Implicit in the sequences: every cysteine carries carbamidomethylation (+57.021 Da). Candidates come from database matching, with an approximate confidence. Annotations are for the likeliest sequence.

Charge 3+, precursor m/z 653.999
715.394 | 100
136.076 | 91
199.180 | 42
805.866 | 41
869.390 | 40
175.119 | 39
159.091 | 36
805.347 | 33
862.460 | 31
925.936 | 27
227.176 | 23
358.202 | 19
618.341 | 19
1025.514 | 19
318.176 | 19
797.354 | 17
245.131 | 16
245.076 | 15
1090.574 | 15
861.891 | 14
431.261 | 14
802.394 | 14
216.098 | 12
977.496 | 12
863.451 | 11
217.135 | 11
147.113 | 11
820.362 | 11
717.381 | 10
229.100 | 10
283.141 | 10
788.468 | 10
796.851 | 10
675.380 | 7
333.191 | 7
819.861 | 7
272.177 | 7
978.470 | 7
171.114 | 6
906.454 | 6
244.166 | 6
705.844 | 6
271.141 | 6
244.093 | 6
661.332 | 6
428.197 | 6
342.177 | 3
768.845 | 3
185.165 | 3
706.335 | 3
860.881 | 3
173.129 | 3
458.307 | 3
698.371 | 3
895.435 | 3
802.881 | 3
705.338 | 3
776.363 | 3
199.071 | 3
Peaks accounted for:
715.394: y6
136.076: Y immonium
175.119: y1
805.347: b8-NH3
862.460: y7
358.202: y6++
618.341: y5
1025.514: y8
271.141: b3
428.197: internal-PCGI
342.177: b4
458.307: y4
698.371: y6-NH3
Possible sequences:
1) AAQAVSMYLYFPCGIIR	99%
Calculated mass: 1958.9747 Da
Intensity explained: 40%
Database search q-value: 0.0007
Neutral mass: 1958.975 Da

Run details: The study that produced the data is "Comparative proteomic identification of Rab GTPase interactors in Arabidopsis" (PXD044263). The biological material was derived from Arabidopsis thaliana. Proteins were proteolysed with trypsin. MS used: Q Exactive.